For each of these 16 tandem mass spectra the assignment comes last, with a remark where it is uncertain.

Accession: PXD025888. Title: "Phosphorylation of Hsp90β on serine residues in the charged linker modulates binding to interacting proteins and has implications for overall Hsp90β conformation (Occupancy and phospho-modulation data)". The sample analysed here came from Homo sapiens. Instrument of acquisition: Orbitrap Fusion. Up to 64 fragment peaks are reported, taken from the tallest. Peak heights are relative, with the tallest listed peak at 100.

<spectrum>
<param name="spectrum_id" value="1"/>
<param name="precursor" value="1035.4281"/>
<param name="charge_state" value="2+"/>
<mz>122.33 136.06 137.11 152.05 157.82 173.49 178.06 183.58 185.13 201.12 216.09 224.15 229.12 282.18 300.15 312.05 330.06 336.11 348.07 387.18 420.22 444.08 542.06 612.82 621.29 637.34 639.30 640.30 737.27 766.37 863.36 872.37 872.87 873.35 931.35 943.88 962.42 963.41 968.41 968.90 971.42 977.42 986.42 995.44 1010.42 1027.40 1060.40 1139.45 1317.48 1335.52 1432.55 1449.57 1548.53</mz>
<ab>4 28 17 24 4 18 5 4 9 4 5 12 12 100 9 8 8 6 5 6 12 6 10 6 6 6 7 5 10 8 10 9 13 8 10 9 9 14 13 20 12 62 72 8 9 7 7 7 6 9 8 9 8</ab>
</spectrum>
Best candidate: IDASK[Label:13C(6)15N(2)]NEEDEGHSNSS[Phospho]PR[Label:13C(6)15N(4)] (strong)
Mass error: -1.8 ppm; From protein: Heterogeneous nuclear ribonucleoprotein D0 (HNRNPD, Q14103); Residues: 68-85; Residues the ladder does not order: I1-D2, K5-N6, E8-D9, G11-H12, S13-S16
Peak labels: 185.13 -> y1; 201.12 -> a2; 224.15 -> int. SK[Label:13C(6)15N(2)]; 229.12 -> b2; 282.18 -> y2; 300.15 -> b3; 387.18 -> b4; 637.34 -> b6; 639.30 -> y6-H3PO4; 640.30 -> y6-H3PO4 isotope; 737.27 -> y6; 766.37 -> b7; 872.37 -> y16-H3PO4²⁺; 872.87 -> y16-H3PO4²⁺ isotope; 931.35 -> y8; 962.42 -> y9-H3PO4; 986.42 -> p-H3PO4²⁺; 1010.42 -> b9; 1060.40 -> y9; 1139.45 -> b10; 1335.52 -> y12-H3PO4; 1449.57 -> y13-H3PO4

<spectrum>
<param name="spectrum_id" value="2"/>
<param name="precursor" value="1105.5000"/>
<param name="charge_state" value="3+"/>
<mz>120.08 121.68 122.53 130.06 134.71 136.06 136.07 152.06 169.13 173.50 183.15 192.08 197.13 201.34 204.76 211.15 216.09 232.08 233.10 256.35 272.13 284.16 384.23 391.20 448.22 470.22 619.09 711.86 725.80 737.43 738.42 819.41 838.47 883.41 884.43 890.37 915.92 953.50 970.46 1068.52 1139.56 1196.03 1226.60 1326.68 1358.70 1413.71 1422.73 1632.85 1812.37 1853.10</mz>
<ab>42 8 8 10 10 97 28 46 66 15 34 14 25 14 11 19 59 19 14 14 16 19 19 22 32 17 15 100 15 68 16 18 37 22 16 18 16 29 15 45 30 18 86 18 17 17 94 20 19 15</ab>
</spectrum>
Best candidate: not identified

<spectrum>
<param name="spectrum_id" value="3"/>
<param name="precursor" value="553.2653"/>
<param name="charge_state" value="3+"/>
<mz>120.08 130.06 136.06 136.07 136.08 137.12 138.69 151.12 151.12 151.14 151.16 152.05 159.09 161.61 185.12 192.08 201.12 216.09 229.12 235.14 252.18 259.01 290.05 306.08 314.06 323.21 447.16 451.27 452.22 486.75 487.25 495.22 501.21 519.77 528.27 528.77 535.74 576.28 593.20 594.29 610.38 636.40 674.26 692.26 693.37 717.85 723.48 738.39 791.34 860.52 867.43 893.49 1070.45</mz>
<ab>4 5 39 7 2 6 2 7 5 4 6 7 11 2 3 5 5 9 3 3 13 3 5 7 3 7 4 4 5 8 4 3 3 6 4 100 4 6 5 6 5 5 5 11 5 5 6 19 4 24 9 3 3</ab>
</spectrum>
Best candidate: K[Label:13C(6)15N(2)]DS[Phospho]SSVVEWTQAPK[Label:13C(6)15N(2)] (weak); or K[Label:13C(6)15N(2)]DSS[Phospho]SVVEWTQAPK[Label:13C(6)15N(2)] (weak); or K[Label:13C(6)15N(2)]DSSS[Phospho]VVEWTQAPK[Label:13C(6)15N(2)] (very weak)
From protein: TBC1 domain family member 15 (TBC1D15, Q8TC07); Residues: 68-81
Peak labels, taking the likeliest candidate: 137.12 -> y1-H2O; 159.09 -> imm(W); 252.18 -> y2; 323.21 -> y3; 451.27 -> y4; 495.22 -> b5-H3PO4; 593.20 -> b5; 594.29 -> b6-H3PO4; 674.26 -> b6-H2O; 692.26 -> b6; 693.37 -> b7-H3PO4; 738.39 -> y6; 791.34 -> b7; 867.43 -> y7

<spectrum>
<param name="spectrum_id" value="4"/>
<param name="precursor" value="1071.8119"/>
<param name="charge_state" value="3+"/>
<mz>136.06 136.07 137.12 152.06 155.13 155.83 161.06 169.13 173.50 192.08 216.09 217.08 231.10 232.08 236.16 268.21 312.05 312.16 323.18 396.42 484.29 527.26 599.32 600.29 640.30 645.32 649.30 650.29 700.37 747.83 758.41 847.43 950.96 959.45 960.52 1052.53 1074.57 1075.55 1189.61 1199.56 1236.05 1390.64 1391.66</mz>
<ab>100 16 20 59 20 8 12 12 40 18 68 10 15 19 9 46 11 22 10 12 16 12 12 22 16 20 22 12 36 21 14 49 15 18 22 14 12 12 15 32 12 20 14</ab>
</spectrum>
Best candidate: unassigned

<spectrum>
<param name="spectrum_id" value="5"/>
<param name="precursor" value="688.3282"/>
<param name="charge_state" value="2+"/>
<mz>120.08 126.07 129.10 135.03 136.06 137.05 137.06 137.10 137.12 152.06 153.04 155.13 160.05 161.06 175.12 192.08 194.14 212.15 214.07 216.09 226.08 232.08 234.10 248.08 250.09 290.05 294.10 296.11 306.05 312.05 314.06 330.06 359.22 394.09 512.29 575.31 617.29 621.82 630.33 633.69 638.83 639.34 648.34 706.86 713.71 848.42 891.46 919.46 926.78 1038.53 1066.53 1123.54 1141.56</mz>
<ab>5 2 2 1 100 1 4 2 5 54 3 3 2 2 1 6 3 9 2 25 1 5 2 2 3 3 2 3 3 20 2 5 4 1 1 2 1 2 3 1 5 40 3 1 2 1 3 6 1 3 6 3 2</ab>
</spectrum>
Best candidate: unknown

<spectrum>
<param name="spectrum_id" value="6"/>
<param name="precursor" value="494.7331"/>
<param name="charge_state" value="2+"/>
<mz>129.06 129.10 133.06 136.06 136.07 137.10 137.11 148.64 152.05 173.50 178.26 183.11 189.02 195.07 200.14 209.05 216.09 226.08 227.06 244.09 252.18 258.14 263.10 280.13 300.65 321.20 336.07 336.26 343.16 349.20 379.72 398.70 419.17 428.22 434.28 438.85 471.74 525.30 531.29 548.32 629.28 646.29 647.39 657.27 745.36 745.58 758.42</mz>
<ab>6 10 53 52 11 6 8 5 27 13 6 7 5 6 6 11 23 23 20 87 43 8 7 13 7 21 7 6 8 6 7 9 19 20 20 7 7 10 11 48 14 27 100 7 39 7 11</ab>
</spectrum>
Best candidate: DQVNLS[Phospho]PK[Label:13C(6)15N(2)] (very strong)
Mass error: -0.1 ppm; From protein: Shugoshin 1 (SGO1, Q5FBB7); Residues: 251-258; Residues the ladder does not order: D1-Q2, N4-L5, P7-K8
Peak labels: 137.11 -> y1-H2O; 226.08 -> b2-H2O; 227.06 -> b2-NH3; 244.09 -> b2; 252.18 -> y2; 321.20 -> y3-H3PO4; 343.16 -> b3; 419.17 -> y3; 434.28 -> y4-H3PO4; 548.32 -> y5-H3PO4; 646.29 -> y5; 647.39 -> y6-H3PO4; 745.36 -> y6

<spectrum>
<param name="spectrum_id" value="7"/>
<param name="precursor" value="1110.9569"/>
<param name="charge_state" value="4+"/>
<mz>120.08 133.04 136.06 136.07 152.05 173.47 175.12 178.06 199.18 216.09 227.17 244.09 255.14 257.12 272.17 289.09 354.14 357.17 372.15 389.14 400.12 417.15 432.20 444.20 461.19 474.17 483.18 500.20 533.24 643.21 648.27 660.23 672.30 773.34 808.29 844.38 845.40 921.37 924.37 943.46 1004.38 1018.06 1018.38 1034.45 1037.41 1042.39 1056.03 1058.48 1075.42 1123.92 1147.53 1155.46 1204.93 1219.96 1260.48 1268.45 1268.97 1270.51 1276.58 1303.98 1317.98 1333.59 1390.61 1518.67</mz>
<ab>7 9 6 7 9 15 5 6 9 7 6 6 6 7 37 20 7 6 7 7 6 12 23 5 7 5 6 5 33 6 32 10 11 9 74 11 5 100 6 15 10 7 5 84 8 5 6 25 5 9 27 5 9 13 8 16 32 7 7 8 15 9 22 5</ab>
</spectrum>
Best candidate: KGEEEVTAVDGYET[Phospho]DHQDYC[Carbamidomethyl]EVC[Carbamidomethyl]QQGGEIILC[Carbamidomethyl]DTC[Carbamidomethyl]PR (weak); or KGEEEVTAVDGY[Phospho]ETDHQDYC[Carbamidomethyl]EVC[Carbamidomethyl]QQGGEIILC[Carbamidomethyl]DTC[Carbamidomethyl]PR (very weak)
From protein: Chromodomain-helicase-DNA-binding protein 4 (CHD4, Q14839); Residues: 354-390
Peak labels, taking the likeliest candidate: 133.04 -> imm(C(cam)); 136.07 -> imm(Y); 175.12 -> y1; 199.18 -> int. II-CO; 227.17 -> int. II; 244.09 -> int. QD; 255.14 -> y2-NH3; 257.12 -> int. QQ; 272.17 -> y2; 289.09 -> int. C[Carbamidomethyl]Q; 357.17 -> int. GGEI; 372.15 -> int. QGGE; 389.14 -> int. C[Carbamidomethyl]EV; 417.15 -> int. C[Carbamidomethyl]QQ; 432.20 -> y3; 444.20 -> b4; 461.19 -> y7²⁺; 474.17 -> int. C[Carbamidomethyl]QQG; 533.24 -> y4; 648.27 -> y5; 672.30 -> b6; 773.34 -> b7; 808.29 -> y6; 844.38 -> b8; 921.37 -> y7; 943.46 -> b9; 1034.45 -> y8; 1042.39 -> b18²⁺; 1058.48 -> b10; 1123.92 -> b19²⁺; 1147.53 -> y9; 1268.45 -> b21²⁺; 1268.97 -> b22-H3PO4²⁺; 1276.58 -> y10; 1317.98 -> b22²⁺; 1333.59 -> y11; 1390.61 -> y12; 1518.67 -> y13

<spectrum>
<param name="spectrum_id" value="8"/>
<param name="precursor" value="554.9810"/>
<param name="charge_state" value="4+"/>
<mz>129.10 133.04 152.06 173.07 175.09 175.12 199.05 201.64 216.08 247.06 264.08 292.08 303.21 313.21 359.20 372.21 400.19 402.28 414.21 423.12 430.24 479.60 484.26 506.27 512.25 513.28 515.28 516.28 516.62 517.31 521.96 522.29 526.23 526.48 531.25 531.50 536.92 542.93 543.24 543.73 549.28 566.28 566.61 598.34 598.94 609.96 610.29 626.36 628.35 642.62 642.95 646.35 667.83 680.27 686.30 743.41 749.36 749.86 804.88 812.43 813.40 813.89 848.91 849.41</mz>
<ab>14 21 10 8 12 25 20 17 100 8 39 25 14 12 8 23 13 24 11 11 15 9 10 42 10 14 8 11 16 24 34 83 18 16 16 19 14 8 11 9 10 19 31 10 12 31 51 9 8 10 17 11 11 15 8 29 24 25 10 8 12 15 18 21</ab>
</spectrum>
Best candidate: C[Carbamidomethyl]MMAQYNRHDS[Phospho]PEDVKR (very strong)
Mass error: -0.6 ppm; From protein: Stress-induced-phosphoprotein 1 (STIP1, P31948); Residues: 471-487; Residues the ladder does not order: A4-S11
Peak labels: 133.04 -> a1; 175.12 -> y1; 201.64 -> y3²⁺; 264.08 -> a2; 292.08 -> b2; 303.21 -> y2; 372.21 -> y6²⁺; 402.28 -> y3; 423.12 -> b3; 517.31 -> y4; 598.94 -> y14³⁺; 628.35 -> y5-H2O; 642.62 -> y15³⁺; 642.95 -> y15³⁺ isotope; 646.35 -> y5; 667.83 -> y11-H3PO4²⁺; 686.30 -> y16³⁺; 743.41 -> y6; 749.36 -> y12-H3PO4²⁺; 749.86 -> y12-H3PO4²⁺ isotope; 812.43 -> y7-H3PO4; 848.91 -> y14-H3PO4²⁺; 849.41 -> y14-H3PO4²⁺ isotope

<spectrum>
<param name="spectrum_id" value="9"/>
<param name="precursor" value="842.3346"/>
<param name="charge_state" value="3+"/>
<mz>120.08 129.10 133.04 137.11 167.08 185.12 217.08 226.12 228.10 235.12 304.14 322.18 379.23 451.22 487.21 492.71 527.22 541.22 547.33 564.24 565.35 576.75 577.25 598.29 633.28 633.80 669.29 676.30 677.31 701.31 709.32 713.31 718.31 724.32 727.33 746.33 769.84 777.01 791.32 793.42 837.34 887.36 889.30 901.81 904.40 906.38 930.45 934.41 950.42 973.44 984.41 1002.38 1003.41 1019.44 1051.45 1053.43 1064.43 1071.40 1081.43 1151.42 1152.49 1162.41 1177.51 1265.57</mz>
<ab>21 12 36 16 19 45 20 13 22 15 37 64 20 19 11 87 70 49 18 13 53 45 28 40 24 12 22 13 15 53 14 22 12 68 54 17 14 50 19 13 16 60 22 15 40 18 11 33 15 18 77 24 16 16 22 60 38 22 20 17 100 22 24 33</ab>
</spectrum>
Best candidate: SAS[Phospho]PHDVDLC[Carbamidomethyl]LVS[Phospho]PC[Carbamidomethyl]EFEHR[Label:13C(6)15N(4)] (moderate); or S[Phospho]ASPHDVDLC[Carbamidomethyl]LVS[Phospho]PC[Carbamidomethyl]EFEHR[Label:13C(6)15N(4)] (very weak)
From protein: Microtubule-associated protein 1S (MAP1S, Q66K74); Residues: 729-748
Peak labels, taking the likeliest candidate: 120.08 -> imm(F); 133.04 -> imm(C(cam)); 185.12 -> y1; 226.12 -> y3²⁺; 228.10 -> b3-H3PO4; 235.12 -> int. PH; 322.18 -> y2; 451.22 -> y3; 492.71 -> y7²⁺; 527.22 -> y8-H3PO4²⁺; 564.24 -> int. PHDVD; 576.75 -> y9-H3PO4²⁺; 577.25 -> y9-H3PO4²⁺ isotope; 598.29 -> y4; 676.30 -> b7-H3PO4; 677.31 -> int. PHDVDL; 709.32 -> y5-H2O; 713.31 -> y11-H3PO4²⁺; 727.33 -> y5; 769.84 -> y12-H3PO4²⁺; 791.32 -> b8-H3PO4; 887.36 -> y6; 889.30 -> b8; 904.40 -> b9-H3PO4; 934.41 -> y15-H3PO4²⁺; 984.41 -> y7; 1002.38 -> b9; 1053.43 -> y8-H3PO4; 1064.43 -> b10-H3PO4; 1151.42 -> y8; 1162.41 -> b10; 1177.51 -> b11-H3PO4

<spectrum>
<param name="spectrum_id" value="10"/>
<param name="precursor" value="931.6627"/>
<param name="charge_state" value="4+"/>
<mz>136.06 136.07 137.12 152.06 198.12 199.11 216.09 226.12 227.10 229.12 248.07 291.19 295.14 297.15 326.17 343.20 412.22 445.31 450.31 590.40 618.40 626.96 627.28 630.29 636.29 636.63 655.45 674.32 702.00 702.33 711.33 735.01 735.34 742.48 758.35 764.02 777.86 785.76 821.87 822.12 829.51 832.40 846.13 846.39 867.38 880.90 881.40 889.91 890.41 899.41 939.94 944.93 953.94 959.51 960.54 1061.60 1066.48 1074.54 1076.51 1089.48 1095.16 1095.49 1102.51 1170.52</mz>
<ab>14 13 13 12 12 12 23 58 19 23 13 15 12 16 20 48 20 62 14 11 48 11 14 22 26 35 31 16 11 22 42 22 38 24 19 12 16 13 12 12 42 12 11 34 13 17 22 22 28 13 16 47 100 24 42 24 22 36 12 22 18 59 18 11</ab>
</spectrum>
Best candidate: unassigned

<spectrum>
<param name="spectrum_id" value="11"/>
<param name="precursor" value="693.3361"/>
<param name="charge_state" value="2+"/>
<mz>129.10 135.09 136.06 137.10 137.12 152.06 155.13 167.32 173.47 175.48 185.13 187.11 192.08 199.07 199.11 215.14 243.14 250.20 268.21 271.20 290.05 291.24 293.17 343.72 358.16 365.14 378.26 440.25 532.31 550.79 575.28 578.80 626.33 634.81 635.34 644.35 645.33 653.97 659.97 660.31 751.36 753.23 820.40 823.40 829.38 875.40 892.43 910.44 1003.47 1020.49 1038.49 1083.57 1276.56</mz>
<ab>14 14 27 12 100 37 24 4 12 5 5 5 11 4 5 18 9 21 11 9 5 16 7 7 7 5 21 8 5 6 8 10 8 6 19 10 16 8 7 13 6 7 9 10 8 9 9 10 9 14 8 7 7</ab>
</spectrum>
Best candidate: IK[Label:13C(6)15N(2)]QSS[Phospho]QDNELK[Label:13C(6)15N(2)] (weak); or IK[Label:13C(6)15N(2)]QS[Phospho]SQDNELK[Label:13C(6)15N(2)] (very weak)
From protein: Peptidyl-prolyl cis-trans isomerase G (PPIG, Q13427); Residues: 692-702
Peak labels, taking the likeliest candidate: 137.12 -> y1-H2O; 155.13 -> y1; 250.20 -> b2; 268.21 -> y2; 378.26 -> b3; 626.33 -> y5; 644.35 -> p-H3PO4²⁺; 823.40 -> y7-H3PO4; 910.44 -> y8-H3PO4; 1020.49 -> b9-H3PO4; 1038.49 -> y9-H3PO4

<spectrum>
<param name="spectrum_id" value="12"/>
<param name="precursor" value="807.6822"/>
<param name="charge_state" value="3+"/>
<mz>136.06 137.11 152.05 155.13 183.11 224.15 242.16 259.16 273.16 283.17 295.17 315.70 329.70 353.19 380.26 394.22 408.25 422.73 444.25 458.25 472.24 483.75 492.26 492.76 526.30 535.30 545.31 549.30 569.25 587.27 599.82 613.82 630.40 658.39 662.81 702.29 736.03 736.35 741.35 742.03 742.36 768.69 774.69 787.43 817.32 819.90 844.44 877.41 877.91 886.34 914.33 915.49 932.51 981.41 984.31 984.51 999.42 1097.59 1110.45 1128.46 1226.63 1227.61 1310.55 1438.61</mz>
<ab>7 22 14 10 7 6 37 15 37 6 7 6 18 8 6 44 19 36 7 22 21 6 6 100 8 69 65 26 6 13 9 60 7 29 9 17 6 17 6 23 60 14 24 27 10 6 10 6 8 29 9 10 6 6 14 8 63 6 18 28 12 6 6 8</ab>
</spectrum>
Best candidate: R[Label:13C(6)15N(4)]QLHLEGAS[Phospho]LELS[Phospho]DDDTESK[Label:13C(6)15N(2)] (very strong)
Mass error: -0.7 ppm; From protein: Myosin-10 (MYH10, P35580); Residues: 1944-1963; Residues the ladder does not order: R1-Q2, S9-E11, T17-E18
Peak labels: 137.11 -> y1-H2O; 155.13 -> y1; 224.15 -> y2-H2O; 242.16 -> y2; 273.16 -> b4²⁺; 295.17 -> b2; 329.70 -> b5²⁺; 353.19 -> y3-H2O; 380.26 -> a3; 394.22 -> b6²⁺; 408.25 -> b3; 422.73 -> b7²⁺; 458.25 -> b8²⁺; 472.24 -> y4; 492.76 -> b9-H3PO4²⁺; 545.31 -> b4; 549.30 -> b10-H3PO4²⁺; 569.25 -> y5-H2O; 587.27 -> y5; 613.82 -> b11-H3PO4²⁺; 630.40 -> a5; 658.39 -> b5; 662.81 -> b11²⁺; 702.29 -> y6; 787.43 -> b6; 817.32 -> y7; 886.34 -> y8-H3PO4; 915.49 -> b8; 984.31 -> y8; 984.51 -> b9-H3PO4; 999.42 -> y9-H3PO4; 1097.59 -> b10-H3PO4; 1128.46 -> y10-H3PO4; 1226.63 -> b11-H3PO4

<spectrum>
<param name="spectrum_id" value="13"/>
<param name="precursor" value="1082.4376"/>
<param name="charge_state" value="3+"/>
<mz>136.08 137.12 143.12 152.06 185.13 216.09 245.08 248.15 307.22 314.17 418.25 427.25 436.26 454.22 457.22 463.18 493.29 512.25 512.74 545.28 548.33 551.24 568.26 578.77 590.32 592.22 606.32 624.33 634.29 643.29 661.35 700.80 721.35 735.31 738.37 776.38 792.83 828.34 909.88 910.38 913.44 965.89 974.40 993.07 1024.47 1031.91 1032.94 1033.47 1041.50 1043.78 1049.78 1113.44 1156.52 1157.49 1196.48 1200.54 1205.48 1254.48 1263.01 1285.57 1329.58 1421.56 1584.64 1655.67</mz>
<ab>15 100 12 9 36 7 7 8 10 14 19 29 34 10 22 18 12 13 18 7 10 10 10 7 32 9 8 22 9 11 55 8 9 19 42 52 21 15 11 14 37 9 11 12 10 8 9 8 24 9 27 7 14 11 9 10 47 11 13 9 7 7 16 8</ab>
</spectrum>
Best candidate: GLK[Label:13C(6)15N(2)]EGMNPSYDEYADS[Phospho]DEDQHDAYLER[Label:13C(6)15N(4)] (very strong)
Mass error: -0.8 ppm; From protein: FACT complex subunit SSRP1 (SSRP1, Q08945); Residues: 429-455; Residues the ladder does not order: G1-K3, P8-D11, Y13-S16
Peak labels: 136.08 -> imm(Y); 143.12 -> a2; 185.13 -> y1; 245.08 -> int. DE; 307.22 -> b3; 314.17 -> y2; 418.25 -> b4-H2O; 427.25 -> y3; 436.26 -> b4; 454.22 -> int. K[Label:13C(6)15N(2)]EGM; 457.22 -> y7²⁺; 463.18 -> int. PSYD; 493.29 -> b5; 512.25 -> y8-H2O²⁺; 512.74 -> y8-NH3²⁺; 578.77 -> y9²⁺; 590.32 -> y4; 592.22 -> int. PSYDE; 606.32 -> b6-H2O; 624.33 -> b6; 634.29 -> y10-H2O²⁺; 643.29 -> y10²⁺; 661.35 -> y5; 700.80 -> y11²⁺; 721.35 -> b7-NH3; 735.31 -> y12-H3PO4²⁺; 738.37 -> b7; 776.38 -> y6; 792.83 -> y13-H3PO4²⁺; 828.34 -> y14-H3PO4²⁺; 909.88 -> y15-H3PO4²⁺; 910.38 -> y15-H3PO4²⁺ isotope; 913.44 -> y7; 974.40 -> y16-H3PO4²⁺; 1024.47 -> y8-NH3; 1031.91 -> y17-H3PO4²⁺; 1041.50 -> y8; 1049.78 -> p-H3PO4³⁺; 1113.44 -> y18-H3PO4²⁺; 1156.52 -> y9; 1200.54 -> b11; 1205.48 -> y20-H3PO4²⁺; 1254.48 -> y20²⁺; 1285.57 -> y10; 1329.58 -> b12; 1584.64 -> y13-H3PO4; 1655.67 -> y14-H3PO4

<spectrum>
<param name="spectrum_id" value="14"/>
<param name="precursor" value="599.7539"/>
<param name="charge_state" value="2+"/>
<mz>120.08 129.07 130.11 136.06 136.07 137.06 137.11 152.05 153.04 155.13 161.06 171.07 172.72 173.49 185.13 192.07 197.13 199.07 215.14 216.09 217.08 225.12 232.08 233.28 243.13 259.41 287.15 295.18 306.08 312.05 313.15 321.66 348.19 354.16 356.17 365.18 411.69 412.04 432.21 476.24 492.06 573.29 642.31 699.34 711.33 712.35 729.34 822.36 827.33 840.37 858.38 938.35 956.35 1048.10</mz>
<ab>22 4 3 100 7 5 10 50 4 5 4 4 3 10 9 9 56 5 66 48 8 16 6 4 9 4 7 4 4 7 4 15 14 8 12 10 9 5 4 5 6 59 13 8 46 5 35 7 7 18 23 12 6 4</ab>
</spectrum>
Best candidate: EIESS[Phospho]PQYR[Label:13C(6)15N(4)] (very strong)
Mass error: -0.8 ppm; From protein: Ataxin-2-like protein (ATXN2L, Q8WWM7); Residues: 302-310; Residues the ladder does not order: E1-I2, S4-S5
Peak labels: 136.07 -> imm(Y); 185.13 -> y1; 215.14 -> a2; 225.12 -> b2-H2O; 243.13 -> b2; 287.15 -> y4²⁺; 321.66 -> y5-H3PO4²⁺; 348.19 -> y2; 354.16 -> b3-H2O; 365.18 -> y6-H3PO4²⁺; 476.24 -> y3; 573.29 -> y4; 642.31 -> y5-H3PO4; 729.34 -> y6-H3PO4; 827.33 -> y6; 858.38 -> y7-H3PO4; 938.35 -> y7-H2O; 956.35 -> y7

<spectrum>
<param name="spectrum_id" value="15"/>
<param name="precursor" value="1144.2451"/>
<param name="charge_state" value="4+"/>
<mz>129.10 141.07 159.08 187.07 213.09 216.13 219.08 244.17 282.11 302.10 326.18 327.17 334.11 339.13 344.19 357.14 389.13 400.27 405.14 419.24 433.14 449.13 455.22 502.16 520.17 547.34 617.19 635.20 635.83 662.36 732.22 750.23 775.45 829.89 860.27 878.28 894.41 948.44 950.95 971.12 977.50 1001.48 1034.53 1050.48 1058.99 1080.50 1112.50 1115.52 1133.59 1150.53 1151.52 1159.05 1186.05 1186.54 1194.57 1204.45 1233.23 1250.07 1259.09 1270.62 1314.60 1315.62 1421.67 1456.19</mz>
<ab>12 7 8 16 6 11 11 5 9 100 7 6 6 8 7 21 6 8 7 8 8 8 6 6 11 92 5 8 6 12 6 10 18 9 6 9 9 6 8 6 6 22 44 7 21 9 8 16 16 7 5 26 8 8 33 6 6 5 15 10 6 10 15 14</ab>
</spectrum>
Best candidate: ADDMSDDQGTSVQSKS[Phospho]PDLEASLDTLENNC[Carbamidomethyl]HVGSDIDFRPK (strong); or ADDMSDDQGTS[Phospho]VQSKSPDLEASLDTLENNC[Carbamidomethyl]HVGSDIDFRPK (very weak); or ADDMSDDQGTSVQS[Phospho]KSPDLEASLDTLENNC[Carbamidomethyl]HVGSDIDFRPK (very weak)
Mass error: -0.5 ppm; From protein: Chromatin assembly factor 1 subunit A (CHAF1A, Q13111); Residues: 50-90; Residues the ladder does not order: A1-D2, G9-S16, P17-D18, N28-C30, S34-D35, P40-K41
Peak labels, taking the likeliest candidate: 129.10 -> y1-H2O; 159.08 -> a2; 187.07 -> b2; 213.09 -> int. PD; 216.13 -> int. SK; 219.08 -> int. MS; 244.17 -> y2; 302.10 -> b3; 326.18 -> int. QSK-H2O; 334.11 -> int. DMS; 344.19 -> int. QSK; 389.13 -> int. NNC[Carbamidomethyl]; 400.27 -> y3; 405.14 -> a4; 433.14 -> b4; 449.13 -> int. DDMS; 455.22 -> int. PDLE; 502.16 -> b5-H2O; 520.17 -> b5; 547.34 -> y4; 617.19 -> b6-H2O; 635.20 -> b6; 635.83 -> y11²⁺; 662.36 -> y5; 732.22 -> b7-H2O; 750.23 -> b7; 775.45 -> y6; 829.89 -> y14²⁺; 860.27 -> b8-H2O; 878.28 -> b8; 894.41 -> y15²⁺; 950.95 -> y16²⁺; 977.50 -> y8; 1001.48 -> y17²⁺; 1034.53 -> y9; 1050.48 -> y18-NH3²⁺; 1058.99 -> y18²⁺; 1115.52 -> y19²⁺; 1133.59 -> y10; 1150.53 -> y20-NH3²⁺; 1159.05 -> y20²⁺; 1186.05 -> y21-NH3²⁺; 1186.54 -> y21-NH3²⁺ isotope; 1194.57 -> y21²⁺; 1204.45 -> b12-H2O; 1250.07 -> y22-H2O²⁺; 1259.09 -> y22²⁺; 1315.62 -> y23²⁺; 1421.67 -> y25²⁺; 1456.19 -> y26-H3PO4²⁺

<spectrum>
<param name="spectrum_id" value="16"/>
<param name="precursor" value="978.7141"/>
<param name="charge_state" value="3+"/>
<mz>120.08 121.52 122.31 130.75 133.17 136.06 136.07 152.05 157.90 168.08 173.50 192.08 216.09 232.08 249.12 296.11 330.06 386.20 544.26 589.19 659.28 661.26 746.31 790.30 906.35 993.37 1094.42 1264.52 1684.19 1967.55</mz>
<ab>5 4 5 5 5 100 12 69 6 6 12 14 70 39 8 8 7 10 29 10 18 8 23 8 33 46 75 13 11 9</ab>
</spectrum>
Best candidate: no reliable match